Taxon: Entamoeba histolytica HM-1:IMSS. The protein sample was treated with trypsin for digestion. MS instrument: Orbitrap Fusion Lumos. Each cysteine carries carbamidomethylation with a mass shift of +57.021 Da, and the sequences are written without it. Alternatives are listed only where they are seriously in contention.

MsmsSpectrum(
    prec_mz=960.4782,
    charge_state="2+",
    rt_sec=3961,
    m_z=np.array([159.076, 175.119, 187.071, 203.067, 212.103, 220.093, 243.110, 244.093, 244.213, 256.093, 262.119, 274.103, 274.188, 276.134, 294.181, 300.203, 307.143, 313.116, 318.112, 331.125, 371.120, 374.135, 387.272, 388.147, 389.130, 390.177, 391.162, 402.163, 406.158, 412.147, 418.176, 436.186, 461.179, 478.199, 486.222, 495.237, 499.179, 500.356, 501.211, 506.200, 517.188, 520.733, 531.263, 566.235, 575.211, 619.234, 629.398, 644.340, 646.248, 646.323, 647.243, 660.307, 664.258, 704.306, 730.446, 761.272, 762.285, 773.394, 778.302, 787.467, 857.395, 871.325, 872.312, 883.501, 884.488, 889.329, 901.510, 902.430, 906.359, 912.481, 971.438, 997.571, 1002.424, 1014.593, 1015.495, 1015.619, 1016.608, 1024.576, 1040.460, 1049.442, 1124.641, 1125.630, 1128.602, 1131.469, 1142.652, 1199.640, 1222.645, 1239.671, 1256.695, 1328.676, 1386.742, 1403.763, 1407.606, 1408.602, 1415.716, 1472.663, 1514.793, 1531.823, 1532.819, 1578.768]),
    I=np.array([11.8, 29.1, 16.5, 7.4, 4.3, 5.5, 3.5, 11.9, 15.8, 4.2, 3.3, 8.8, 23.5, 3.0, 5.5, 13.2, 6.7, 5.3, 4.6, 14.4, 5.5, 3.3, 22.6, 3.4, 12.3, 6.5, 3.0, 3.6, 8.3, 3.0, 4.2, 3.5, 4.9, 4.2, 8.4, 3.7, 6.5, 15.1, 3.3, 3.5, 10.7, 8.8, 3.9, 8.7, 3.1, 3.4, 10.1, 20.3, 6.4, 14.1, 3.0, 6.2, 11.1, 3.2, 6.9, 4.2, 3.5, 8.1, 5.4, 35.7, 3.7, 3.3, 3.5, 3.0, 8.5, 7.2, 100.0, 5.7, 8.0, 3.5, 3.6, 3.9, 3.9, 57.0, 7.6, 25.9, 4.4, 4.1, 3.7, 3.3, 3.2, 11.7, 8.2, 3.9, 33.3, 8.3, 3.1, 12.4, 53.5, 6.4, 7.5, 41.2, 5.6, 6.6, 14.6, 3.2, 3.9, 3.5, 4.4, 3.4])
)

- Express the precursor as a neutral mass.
  Neutral mass: 1918.942 Da; formula: (m/z − 1.00728) × 2.

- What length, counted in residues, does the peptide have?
  17 amino acid residues.

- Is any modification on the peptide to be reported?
  No modification to report.

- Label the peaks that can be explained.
  - a2, 159.076
- y1, 175.119
- b2, 187.071
- int SD, 203.067
- int NQ, 243.110
- int DQ, 244.093
- b3-18, 256.093
- int FN, 262.119
- b3, 274.103
- y2, 274.188
- int QF, 276.134
- int SDQ-18, 313.116
- int SDQ, 331.125
- b4-18, 371.120
- y3, 387.272
- b4, 389.130
- int QFN, 390.177
- int DQF, 391.162
- int ASDQ, 402.163
- b5-18, 499.179
- y4, 500.356
- b5, 517.188
- y5, 629.398
- b6-18, 646.248
- b6, 664.258
- y6, 730.446
- b7-17, 761.272
- b7, 778.302
- y7, 787.467
- y8-18, 883.501
- y8-17, 884.488
- b8-17, 889.329
- y8, 901.510
- b8, 906.359
- y9-17, 997.571
- b9-17, 1002.424
- y9, 1014.593
- y10-18, 1124.641
- y10-17, 1125.630
- y10, 1142.652
- y11-17, 1239.671
- y11, 1256.695
- y12-17, 1386.742
- y12, 1403.763
- y13-17, 1514.793
- y13, 1531.823
- y13 13C, 1532.819

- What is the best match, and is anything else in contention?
  DASDQFNQINGTEIIVR
Conf.: confident, 99%

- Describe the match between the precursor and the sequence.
  The mass error is +1.8 ppm, as the calculated m/z is 960.4765.

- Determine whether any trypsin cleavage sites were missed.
  Missed cleavages: none.

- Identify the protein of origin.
  Serine/threonine-protein phosphatase (EHI_011950, C4LTI9), residues 222 to 238.

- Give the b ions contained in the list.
  b2, b3, b4, b5, b6, b7 and b8.